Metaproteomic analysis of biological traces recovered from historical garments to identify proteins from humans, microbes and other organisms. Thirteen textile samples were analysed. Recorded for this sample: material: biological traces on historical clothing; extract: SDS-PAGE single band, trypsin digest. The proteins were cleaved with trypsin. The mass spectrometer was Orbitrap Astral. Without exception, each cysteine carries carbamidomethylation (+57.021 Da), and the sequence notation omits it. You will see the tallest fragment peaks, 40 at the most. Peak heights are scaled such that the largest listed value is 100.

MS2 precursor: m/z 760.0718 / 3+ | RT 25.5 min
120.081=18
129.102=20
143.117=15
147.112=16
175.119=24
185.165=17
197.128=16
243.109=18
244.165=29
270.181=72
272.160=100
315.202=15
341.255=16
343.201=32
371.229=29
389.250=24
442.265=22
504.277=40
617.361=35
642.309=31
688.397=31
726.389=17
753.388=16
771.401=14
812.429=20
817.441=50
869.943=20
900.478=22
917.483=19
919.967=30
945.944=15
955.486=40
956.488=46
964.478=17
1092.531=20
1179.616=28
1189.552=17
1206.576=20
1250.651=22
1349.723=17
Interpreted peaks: a2 129.102; y1 147.112; y2 244.165; b3 270.181; int(VAT) 272.160; y3 315.202; y8 917.483; y17^2 919.967; y18^2 955.486; y10 1179.616; y11 1250.651; y12 1349.723
Ranked matches: {"VGLVATDATTVAYVEGRPYAPK": "90%"}
Theoretical neutral mass: 2277.2005 Da | Matched intensity: 38% | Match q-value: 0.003 | Precursor neutral mass: 2277.194 Da